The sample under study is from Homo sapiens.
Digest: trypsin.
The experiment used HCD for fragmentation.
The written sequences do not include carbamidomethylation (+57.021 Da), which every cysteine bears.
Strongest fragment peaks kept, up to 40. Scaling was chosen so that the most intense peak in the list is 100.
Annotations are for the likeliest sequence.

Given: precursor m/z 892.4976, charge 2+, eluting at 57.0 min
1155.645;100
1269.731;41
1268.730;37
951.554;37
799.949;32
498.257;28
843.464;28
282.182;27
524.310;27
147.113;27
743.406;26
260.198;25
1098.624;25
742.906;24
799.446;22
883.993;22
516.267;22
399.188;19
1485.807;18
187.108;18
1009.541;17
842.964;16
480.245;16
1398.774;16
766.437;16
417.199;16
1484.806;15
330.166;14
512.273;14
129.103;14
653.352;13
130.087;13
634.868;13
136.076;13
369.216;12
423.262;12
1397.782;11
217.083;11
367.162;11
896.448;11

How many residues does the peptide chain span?
Its length is 16 residues.

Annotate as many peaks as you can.
y1 = 147.113, y2 = 260.198, y3 = 423.262, y4 = 524.310, y5 = 653.352, y6 = 766.437, y8 = 951.554, y9 = 1098.624, y10 = 1155.645, y11 = 1268.730, y11 2+ = 634.868, y12 = 1397.782, y13 = 1484.806, y13 2+ = 742.906, y14 2+ = 799.446, y15 2+ = 842.964, b2 = 187.108, b5 = 516.267, y1-H2O = 129.103, y1-NH3 = 130.087, b3-H2O = 282.182, b4-H2O = 369.216, b5-H2O = 498.257, p-NH3 2+ = 883.993, internal SE = 217.083, internal LSE = 330.166, internal SLSE = 417.199, immonium Y = 136.076, y13 2+ 13C = 743.406, y14 2+ 13C = 799.949, y15 2+ 13C = 843.464, y11 13C = 1269.731, y12 13C = 1398.774, y13 13C = 1485.807

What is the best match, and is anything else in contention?
VSLSEIGFGKLETYIK
Posterior probability: 0.99

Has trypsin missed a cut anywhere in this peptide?
1, C-terminal to K10.

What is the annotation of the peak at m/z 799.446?
That's y14 2+ at m/z 799.446, in other words the last 14 residues (LSEIGFGKLETYIK), charge 2+.